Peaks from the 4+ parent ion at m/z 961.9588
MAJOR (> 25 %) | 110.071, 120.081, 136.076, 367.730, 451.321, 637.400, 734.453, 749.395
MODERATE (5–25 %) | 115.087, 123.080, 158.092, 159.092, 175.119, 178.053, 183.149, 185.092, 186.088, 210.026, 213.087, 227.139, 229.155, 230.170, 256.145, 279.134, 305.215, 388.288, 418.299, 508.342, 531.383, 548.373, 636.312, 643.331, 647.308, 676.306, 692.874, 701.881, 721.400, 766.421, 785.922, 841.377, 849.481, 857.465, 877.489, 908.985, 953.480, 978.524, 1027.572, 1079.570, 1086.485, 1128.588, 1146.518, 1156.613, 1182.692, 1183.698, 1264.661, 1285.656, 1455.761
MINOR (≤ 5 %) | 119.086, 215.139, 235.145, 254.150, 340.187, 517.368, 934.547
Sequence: GC[Carbamidomethyl]NIK[TMTpro]GEDDSWDFGTGAGFYVNATEDPWK[TMTpro] (confidence 0.90)
Calculated monoisotopic mass: 3843.7972 Da; Bond coverage: 11 of 28; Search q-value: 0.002; Organism: Mus musculus; Precursor neutral mass: 3843.806 Da
Marked peaks:
mz,ion
451.321,y1
637.400,y2
734.453,y3
367.730,y3^2+
849.481,y4
978.524,y5
1079.570,y6
1264.661,y8
877.489,b5
647.308,b9^2+
841.377,b12^2+
1086.485,b18^2+
158.092,int. NA-28
185.092,int. DP-28
186.088,int. NA
213.087,int. DP
120.081,F immonium
136.076,Y immonium
159.092,W immonium
305.215,cleaved tag

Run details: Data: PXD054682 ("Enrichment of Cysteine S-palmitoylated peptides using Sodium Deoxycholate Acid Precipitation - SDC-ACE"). The study's record names Acyrthosiphon pisum and Mus musculus. Conditions of this sample: material: tissue membrane protein fraction (pooled TMT mix of six tissues); tmt channels: kidney, heart, brain, liver, brown adipose tissue, white adipose tissue (2 replicates each), tissue mixture; extract: SDC-ACE enriched de-palmitoylated peptides; method: TMTpro labelling, high pH RP fractionation, Orbitrap Exploris 480, HCD; fraction: high pH fraction 05. Protease used: trypsin. Fragmentation type: HCD.